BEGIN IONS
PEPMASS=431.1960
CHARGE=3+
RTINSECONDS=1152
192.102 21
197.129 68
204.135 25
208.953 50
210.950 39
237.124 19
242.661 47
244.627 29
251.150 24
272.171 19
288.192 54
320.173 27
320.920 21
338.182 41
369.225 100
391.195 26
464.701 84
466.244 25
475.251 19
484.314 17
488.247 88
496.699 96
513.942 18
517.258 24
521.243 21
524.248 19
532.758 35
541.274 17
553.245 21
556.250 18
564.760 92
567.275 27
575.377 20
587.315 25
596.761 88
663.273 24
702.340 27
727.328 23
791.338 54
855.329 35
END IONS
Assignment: VSIHQM(ox)EM(ox)ER
Match confidence: fairly confident
PTMs: oxidation on M6 and oxidation on M8
Molecular formula: C51H86N16O19S2
Mass error: -2.7 ppm
Explained intensity: 34%
Cleavages seen: 4 of 9
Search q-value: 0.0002
From protein: DNA replication complex GINS protein SLD5 (GINS4, Q9BRT9)
Protein's organism: Homo sapiens
Neutral mass: 1290.566 Da
Residues the ladder does not order: Q5-R10
Ion assignments:
| m/z | ion |
|---|---|
| 855.329 | y6 |
| 496.699 | y7^2 |
| 553.245 | y8^2 |
| 596.761 | y9^2 |
| 663.273 | y5-CH4SO |
| 791.338 | y6-CH4SO |
| 464.701 | y7-CH4SO^2 |
| 521.243 | y8-CH4SO^2 |
| 564.760 | y9-CH4SO^2 |

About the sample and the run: The sample under study is from Homo sapiens. Six colorectal cancer cell lines were exposed to lipopolysaccharide or left untreated to mimic perioperative bacterial product exposure. Their secretomes were split into soluble and extracellular vesicle fractions and profiled by label-free proteomics. Recorded for this sample: health: colorectal cancer. The protease used was trypsin. How were the spectra acquired? On Q Exactive, using HCD.